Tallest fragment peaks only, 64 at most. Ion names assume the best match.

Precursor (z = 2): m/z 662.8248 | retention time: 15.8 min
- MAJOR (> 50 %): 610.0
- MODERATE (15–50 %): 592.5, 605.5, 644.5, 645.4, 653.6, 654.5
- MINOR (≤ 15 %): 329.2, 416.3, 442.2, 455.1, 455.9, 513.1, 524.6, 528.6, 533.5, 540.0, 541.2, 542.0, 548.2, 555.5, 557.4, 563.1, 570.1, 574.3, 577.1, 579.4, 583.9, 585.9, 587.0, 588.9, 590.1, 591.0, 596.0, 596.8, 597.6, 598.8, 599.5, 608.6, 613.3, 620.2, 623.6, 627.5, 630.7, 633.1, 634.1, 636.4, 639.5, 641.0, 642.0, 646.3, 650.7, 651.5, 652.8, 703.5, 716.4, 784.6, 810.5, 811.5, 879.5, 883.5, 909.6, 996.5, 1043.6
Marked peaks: no ion series assigned
First choice: no reliable match
Observed mass: 1323.635 Da

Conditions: Sample: Bacillus subtilis subsp. subtilis str. 168. Conditions of this sample: strain: 168 trp+; material: cells (intracellular proteins); extract: Lys-C digest; method: LTQ Orbitrap Elite, CID. Peptides were fragmented with CID. Fragment tolerance: 0.5 m/z.